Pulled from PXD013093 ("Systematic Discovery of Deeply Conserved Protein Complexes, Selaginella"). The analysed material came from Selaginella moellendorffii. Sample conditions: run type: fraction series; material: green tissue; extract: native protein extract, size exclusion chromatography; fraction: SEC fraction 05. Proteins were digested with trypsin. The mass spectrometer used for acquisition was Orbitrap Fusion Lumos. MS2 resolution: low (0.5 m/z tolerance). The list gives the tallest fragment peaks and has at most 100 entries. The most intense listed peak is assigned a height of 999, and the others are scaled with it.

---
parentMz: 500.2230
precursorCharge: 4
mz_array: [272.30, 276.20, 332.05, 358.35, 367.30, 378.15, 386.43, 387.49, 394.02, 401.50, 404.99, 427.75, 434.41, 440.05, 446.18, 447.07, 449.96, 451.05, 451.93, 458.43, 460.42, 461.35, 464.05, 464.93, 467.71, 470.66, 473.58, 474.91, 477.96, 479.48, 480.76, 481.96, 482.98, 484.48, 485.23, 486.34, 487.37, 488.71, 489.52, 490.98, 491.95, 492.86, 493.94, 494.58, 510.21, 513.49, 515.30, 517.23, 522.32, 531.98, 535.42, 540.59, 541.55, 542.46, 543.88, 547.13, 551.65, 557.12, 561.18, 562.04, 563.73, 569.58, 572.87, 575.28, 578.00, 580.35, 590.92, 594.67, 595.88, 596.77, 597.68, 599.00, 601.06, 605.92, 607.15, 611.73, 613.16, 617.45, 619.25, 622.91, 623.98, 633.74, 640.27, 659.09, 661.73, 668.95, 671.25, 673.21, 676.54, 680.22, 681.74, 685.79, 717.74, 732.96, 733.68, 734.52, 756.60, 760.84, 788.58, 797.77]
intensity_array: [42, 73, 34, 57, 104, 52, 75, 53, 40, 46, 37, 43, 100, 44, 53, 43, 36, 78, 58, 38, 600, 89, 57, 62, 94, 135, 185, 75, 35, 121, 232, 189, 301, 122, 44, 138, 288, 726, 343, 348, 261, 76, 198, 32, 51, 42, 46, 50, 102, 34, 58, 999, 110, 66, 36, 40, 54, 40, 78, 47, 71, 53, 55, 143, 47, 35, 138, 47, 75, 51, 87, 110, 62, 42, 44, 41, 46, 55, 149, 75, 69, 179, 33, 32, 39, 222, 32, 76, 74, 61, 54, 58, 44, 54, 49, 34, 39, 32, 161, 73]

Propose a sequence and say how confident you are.
GSDHHGAAADYREPEETR (near certain, 99%)

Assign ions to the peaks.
[(276.20, "y2"), (540.59, "y8++"), (597.68, "y9++"), (633.74, "y10++"), (668.95, "y11++"), (367.30, "b8++"), (460.42, "b10++"), (788.58, "b15-H2O++")]